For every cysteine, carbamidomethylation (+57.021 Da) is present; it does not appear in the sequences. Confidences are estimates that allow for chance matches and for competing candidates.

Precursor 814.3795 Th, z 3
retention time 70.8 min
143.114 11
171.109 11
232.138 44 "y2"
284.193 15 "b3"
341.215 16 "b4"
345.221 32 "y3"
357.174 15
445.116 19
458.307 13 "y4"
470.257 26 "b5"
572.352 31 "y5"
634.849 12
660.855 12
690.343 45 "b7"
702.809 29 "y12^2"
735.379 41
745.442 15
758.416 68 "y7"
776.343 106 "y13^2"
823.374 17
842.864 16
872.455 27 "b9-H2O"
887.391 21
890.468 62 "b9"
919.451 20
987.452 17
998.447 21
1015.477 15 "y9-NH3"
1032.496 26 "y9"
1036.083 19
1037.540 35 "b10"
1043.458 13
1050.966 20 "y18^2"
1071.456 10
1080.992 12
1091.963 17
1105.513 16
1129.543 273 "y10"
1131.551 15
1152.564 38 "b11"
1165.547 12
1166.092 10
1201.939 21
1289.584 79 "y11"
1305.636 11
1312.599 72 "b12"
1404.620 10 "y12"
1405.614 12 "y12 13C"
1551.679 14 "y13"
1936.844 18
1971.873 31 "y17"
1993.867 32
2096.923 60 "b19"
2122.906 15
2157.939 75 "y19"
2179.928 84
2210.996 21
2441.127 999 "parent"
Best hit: GLIGEGYSIFDCPNCGENIIGR 0.99
Mods: only the fixed ones | Precursor error: +0.6 ppm | Matched intensity: 80% | From protein: Predicted Zn-ribbon RNA-binding protein with a function in translation (CPM_0373, A0A1N5SYQ5) | Location: 13-34 | Precursor neutral mass: 2440.117 Da | Order taken from the database: G1-I3, G6-Y7, S8-I9, N14-C15, G16-E17, G21-R22

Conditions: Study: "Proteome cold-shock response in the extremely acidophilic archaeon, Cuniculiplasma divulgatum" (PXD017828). The material is from Cuniculiplasma divulgatum. Cells bead-beaten in ammonium bicarbonate with protease inhibitors; RapiGest denaturation, DTT/iodoacetamide, overnight trypsin digestion; glycophosphorylase B standard spiked; nanoACQUITY UPLC with SYNAPT G2-Si label-free quantification. Digestion protease: trypsin.